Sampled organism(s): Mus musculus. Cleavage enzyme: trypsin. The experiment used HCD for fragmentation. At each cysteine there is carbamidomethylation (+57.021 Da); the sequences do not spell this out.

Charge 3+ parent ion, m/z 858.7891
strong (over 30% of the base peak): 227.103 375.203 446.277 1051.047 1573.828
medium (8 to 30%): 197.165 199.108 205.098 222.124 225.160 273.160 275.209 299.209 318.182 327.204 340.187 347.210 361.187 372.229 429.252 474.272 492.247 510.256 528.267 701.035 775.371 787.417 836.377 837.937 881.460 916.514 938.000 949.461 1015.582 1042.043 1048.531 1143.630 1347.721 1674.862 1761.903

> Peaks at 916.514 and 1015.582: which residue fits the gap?
Here the gap is 99.068, a match for valine (V) with its residue mass of 99.068.

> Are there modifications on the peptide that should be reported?
No.

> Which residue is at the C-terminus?
Lysine, i.e. K.

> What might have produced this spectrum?
GLFGVPELSTPEGFQVAQEEALKK 0.99

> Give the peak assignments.
1051.047 (y19++), 1573.828 (y14), 446.277 (a5), 375.203 (b4), 227.103 (PE internal), 340.187 (PEL internal), 787.417 (y14++), 916.514 (y8), 474.272 (b5), 347.210 (a4), 528.267 (PELST internal), 1347.721 (y12), 938.000 (y17++), 205.098 (FG internal), 837.937 (y15++), 1015.582 (y9), 1761.903 (y16), 199.108 (TP internal), 318.182 (b3), 881.460 (y16++), 1143.630 (y10), 275.209 (y2), 1042.043 (y19-H2O++), 1674.862 (y15)

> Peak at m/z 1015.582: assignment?
m/z 1015.582 corresponds to y9, i.e. the last 9 residues (VAQEEALKK), charge 1+.

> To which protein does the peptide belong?
Mitochondrial intermediate peptidase (Mipep, A6H611), residues 62 to 85.

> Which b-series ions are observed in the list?
b3, b4 and b5.